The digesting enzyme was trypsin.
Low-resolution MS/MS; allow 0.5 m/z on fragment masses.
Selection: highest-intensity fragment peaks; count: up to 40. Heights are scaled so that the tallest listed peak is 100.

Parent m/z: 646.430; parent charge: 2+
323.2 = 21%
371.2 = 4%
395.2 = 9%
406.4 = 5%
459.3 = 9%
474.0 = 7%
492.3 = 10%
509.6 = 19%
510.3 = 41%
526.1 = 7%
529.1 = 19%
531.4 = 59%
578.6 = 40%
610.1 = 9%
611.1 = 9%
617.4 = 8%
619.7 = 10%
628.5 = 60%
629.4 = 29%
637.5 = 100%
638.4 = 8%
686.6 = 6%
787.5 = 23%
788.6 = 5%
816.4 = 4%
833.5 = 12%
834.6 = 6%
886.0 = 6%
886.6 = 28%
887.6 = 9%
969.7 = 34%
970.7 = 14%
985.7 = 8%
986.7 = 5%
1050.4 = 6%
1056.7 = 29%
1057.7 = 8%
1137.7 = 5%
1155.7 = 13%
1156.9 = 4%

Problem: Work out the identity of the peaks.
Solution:
m/z 323.2: y3 +PAK(+8.01)
m/z 459.3: y4 +K(+8.01)
m/z 686.6: y6 +NL
m/z 787.5: y7 +T
m/z 886.6: y8 +V
m/z 985.7: y9 +V
m/z 1056.7: y10 +A
m/z 529.1: y10^2
m/z 1155.7: y11 +V
m/z 578.6: y11^2
m/z 406.4: b4
m/z 833.5: b8
m/z 969.7: b9 +K(+8.01)
m/z 816.4: b8-NH3
m/z 637.5: p-H2O^2
m/z 788.6: y7 13C
m/z 834.6: b8 13C
m/z 887.6: y8 13C
m/z 970.7: b9 13C
m/z 986.7: y9 13C
m/z 1057.7: y10 13C
m/z 1156.9: y11 13C

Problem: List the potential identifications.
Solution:
1) K(+8.01)VAVVTNLK(+8.01)PAK(+8.01) (very strong)

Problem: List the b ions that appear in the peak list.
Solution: b4, b8 and b9.